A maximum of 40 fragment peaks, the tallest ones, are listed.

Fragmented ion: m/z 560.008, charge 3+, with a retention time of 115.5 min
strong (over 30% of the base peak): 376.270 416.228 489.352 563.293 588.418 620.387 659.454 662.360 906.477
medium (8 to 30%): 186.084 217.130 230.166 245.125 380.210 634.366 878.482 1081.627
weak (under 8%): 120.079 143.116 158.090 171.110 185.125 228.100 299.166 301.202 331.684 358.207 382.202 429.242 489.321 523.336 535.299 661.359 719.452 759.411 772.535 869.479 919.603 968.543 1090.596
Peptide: (tmt)-AN(deam)FVPFIAVLK(tmt) [confident, 99%]
Modified residues: a TMT 6/10/11-plex tag on the N-terminus, deamidation on N2 and a TMT 6/10/11-plex tag on K11 | Bonds covered: 10 of 10 | Protein match: AFG1-like ATPase (Afg1l, Q3V384) | Protein positions: 259-269 | Precursor neutral mass: 1677.002 Da
Identified fragments: 120.079 immonium F | 143.116 int. AV-CO | 171.110 int. AV | 185.125 int. IA | 217.130 int. PF-CO | 230.166 intact tag | 245.125 int. PF | 301.202 b1 | 358.207 int. PFI | 376.270 y1 | 416.228 b2 | 429.242 int. PFIA | 489.352 y2 | 535.299 a3 | 563.293 b3 | 588.418 y3 | 634.366 a4 | 659.454 y4 | 662.360 b4 | 759.411 b5 | 772.535 y5 | 878.482 a6 | 906.477 b6 | 919.603 y6 | 1090.596 b8

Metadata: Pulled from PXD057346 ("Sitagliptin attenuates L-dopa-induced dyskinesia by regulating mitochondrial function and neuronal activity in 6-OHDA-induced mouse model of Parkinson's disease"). The sample was sourced from Mus musculus. Sample conditions: run type: fraction series; material: striatum; mixed conditions: vehicle + L-dopa and sitagliptin + L-dopa; fraction: fraction 03. Digestion: trypsin. The fragmentation method was HCD, and the measurements were made on Orbitrap Exploris 240.